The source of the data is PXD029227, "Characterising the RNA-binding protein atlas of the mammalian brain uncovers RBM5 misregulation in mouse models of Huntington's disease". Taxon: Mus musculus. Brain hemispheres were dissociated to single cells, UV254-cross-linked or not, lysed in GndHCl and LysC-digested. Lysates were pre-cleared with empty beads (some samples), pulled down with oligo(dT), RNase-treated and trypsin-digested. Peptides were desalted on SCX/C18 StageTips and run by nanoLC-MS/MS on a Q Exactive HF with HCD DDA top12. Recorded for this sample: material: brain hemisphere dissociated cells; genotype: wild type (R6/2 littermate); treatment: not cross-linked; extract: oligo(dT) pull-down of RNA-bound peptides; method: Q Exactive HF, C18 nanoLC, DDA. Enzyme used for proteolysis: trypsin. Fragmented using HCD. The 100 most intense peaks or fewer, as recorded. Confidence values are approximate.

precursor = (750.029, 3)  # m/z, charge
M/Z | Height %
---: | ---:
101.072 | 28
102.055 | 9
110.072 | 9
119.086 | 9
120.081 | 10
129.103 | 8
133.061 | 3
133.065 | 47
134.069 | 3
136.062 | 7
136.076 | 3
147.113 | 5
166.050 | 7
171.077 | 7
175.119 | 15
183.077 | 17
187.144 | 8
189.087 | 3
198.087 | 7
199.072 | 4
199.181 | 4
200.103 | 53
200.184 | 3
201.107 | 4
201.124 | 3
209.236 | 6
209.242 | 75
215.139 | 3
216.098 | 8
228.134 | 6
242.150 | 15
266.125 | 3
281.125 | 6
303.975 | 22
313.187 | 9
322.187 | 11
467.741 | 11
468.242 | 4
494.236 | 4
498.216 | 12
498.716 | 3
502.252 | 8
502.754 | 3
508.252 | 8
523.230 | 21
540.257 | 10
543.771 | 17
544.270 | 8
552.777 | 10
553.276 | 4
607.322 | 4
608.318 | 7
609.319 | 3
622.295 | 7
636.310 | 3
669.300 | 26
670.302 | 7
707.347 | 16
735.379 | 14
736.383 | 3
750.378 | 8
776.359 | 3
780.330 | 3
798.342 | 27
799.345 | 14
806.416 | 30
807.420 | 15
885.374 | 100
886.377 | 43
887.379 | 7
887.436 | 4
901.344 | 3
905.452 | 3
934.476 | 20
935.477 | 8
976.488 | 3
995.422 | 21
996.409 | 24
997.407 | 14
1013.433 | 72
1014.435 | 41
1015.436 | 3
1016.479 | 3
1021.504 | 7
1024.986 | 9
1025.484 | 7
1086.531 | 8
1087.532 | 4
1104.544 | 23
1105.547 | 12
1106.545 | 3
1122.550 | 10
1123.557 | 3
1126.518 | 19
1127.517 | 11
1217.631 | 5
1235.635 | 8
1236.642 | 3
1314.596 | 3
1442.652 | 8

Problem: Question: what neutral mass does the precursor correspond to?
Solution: First m/z − 1.00728, then × 3: 2247.065 Da.

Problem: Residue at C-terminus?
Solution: It is arginine (R).

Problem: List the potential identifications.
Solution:
#1 AQLEGHAVQSTLQSEEW[Dioxidation]FR	probable, 90%

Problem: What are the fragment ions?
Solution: 175.12 y1 | 322.19 y2 | 540.26 y3 | 669.30 y4 | 798.34 y5 | 885.37 y6 | 1013.43 y7 | 1126.52 y8 | 1314.60 y10 | 1442.65 y11 | 1024.99 y17^2 | 200.10 b2 | 313.19 b3 | 636.31 b6 | 707.35 b7 | 806.42 b8 | 934.48 b9 | 467.74 b9^2 | 1021.50 b10 | 1122.55 b11 | 1235.64 b12 | 523.23 y3-NH3 | 780.33 y5-H2O | 995.42 y7-H2O | 996.41 y7-NH3 | 498.22 y7-H2O^2 | 1016.48 y17-NH3^2 | 183.08 b2-NH3 | 502.25 b10-H2O^2 | 1104.54 b11-H2O | 552.78 b11-H2O^2 | 1217.63 b12-H2O | 608.32 a6 | 171.08 internal ST-H2O | 187.14 internal TL-CO | 189.09 internal ST | 198.09 internal QS-H2O | 215.14 internal TL | 216.10 internal QS | 228.13 internal VQ | 242.15 internal QL | 266.13 internal GHA | 101.07 Q immonium | 102.06 E immonium | 110.07 H immonium | 120.08 F immonium | 201.11 b2 M+1 | 468.24 b9^2 M+1 | 498.72 y7-H2O^2 M+1 | 502.75 b10-H2O^2 M+1 | 553.28 b11-H2O^2 M+1 | 609.32 a6 M+1 | 670.30 y4 M+1 | 799.35 y5 M+1 | 807.42 b8 M+1 | 886.38 y6 M+1 | 887.38 y6 M+2 | 935.48 b9 M+1 | 997.41 y7-NH3 M+1 | 1014.44 y7 M+1 | 1015.44 y7 M+2 | 1025.48 y17^2 M+1 | 1105.55 b11-H2O M+1 | 1106.55 b11-H2O M+2 | 1123.56 b11 M+1 | 1127.52 y8 M+1 | 1236.64 b12 M+1

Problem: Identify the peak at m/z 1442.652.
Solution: m/z 1442.652 is due to y11, that is, the last 11 residues (QSTLQSEEWFR), charge 1+.

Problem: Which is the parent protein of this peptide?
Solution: Neurofilament heavy polypeptide (Nefh, P19246), residues 274 to 292.

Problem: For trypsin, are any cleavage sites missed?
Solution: Missed sites: 0.